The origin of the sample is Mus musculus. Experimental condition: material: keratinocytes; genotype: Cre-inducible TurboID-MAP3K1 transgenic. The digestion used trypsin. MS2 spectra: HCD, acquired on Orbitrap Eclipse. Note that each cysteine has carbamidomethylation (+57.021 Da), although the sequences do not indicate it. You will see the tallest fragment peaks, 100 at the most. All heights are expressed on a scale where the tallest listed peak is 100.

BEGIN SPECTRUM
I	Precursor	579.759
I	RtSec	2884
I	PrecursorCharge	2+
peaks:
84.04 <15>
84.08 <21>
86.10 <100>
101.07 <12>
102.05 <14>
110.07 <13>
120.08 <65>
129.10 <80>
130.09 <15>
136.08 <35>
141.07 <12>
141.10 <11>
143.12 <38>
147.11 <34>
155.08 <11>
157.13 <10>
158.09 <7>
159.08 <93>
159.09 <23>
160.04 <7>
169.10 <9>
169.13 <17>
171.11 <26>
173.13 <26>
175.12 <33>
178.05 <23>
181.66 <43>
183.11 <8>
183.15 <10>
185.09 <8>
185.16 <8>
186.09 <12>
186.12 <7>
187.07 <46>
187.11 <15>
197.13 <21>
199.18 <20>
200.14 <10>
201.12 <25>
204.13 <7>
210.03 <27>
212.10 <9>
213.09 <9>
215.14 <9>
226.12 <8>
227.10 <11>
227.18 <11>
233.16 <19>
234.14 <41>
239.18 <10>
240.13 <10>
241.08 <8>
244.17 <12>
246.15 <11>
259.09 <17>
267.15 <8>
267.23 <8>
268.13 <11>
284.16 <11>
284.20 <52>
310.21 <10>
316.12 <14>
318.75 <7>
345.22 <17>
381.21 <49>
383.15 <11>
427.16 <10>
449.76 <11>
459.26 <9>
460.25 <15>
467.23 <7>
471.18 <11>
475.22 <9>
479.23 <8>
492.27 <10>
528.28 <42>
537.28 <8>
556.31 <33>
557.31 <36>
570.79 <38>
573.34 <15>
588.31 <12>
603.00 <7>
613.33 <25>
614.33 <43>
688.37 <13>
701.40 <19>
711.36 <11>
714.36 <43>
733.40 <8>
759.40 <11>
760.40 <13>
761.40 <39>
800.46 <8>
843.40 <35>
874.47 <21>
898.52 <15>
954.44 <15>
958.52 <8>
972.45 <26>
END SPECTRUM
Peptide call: DAEEWFFSK
ID confidence: 0.99
Mods: none | Elemental formula: C55H71N11O17 | Matched intensity: 33% | Bond coverage: 7 of 8 | Neutral mass: 1157.503 Da
Fragment matches: {"imm(E-H2O)": 84.04, "imm(K-NH3)": 84.08, "imm(E)": 102.05, "imm(F)": 120.08, "y1-H2O": 129.10, "y1-NH3": 130.09, "y1": 147.11, "a2": 159.08, "imm(W)": 159.09, "b2": 187.07, "y2": 234.14, "b3": 316.12, "y3": 381.21, "y4": 528.28, "y5": 714.36, "y6": 843.40, "y7-H2O": 954.44, "y7": 972.45}
Likely also present: GILLFGPPGTGK, charge 2, m/z 578.84; its peaks: b2 171.11, y2 204.13, b3 284.20, y5 459.26, y6 556.31, y7 613.33, y8 760.40